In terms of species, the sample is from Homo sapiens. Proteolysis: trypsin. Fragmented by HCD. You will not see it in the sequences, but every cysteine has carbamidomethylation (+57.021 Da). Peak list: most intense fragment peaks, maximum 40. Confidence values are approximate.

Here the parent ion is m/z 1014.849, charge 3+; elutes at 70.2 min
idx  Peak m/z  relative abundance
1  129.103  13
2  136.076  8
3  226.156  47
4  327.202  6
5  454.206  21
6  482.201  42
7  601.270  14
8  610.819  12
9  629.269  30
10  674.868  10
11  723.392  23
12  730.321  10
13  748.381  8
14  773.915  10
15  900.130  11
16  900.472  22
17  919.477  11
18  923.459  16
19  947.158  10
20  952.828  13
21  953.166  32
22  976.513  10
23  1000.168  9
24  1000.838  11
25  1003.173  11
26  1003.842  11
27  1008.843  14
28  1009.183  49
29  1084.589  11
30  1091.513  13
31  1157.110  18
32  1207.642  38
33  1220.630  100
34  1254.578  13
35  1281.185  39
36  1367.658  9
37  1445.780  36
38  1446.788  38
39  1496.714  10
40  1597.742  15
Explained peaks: y8 923.459 | y11 1220.630 | y11(2+) 610.819 | y12(2+) 674.868 | y13 1445.780 | y13(2+) 723.392 | y14(2+) 773.915 | y17(2+) 976.513 | y20(2+) 1157.110 | y21(2+) 1207.642 | y22(2+) 1281.185 | y25(3+) 952.828 | b5 482.201 | b6 629.269 | b7 730.321 | b10 1091.513 | b11 1254.578 | b12 1367.658 | b13 1496.714 | b14 1597.742 | a5 454.206 | a6 601.270 | parent-H2O(3+) 1008.843 | parent-NH3(3+) 1009.183 | int(PK) 226.156 | int(TPK) 327.202 | immonium Y 136.076 | y25(3+) M+1 953.166 | y13 M+1 1446.788
Suggested sequence: GETGHFTFTLYLETPKPSISSSNLYPR
Estimated probability: 90%
Formula: C139H208N34O43; Share of listed intensity explained: 84%; Backbone bonds with an ion: 12 of 26; Protein match: Pregnancy-specific beta-1-glycoprotein 3 (PSG3, Q16557); Precursor neutral mass: 3041.525 Da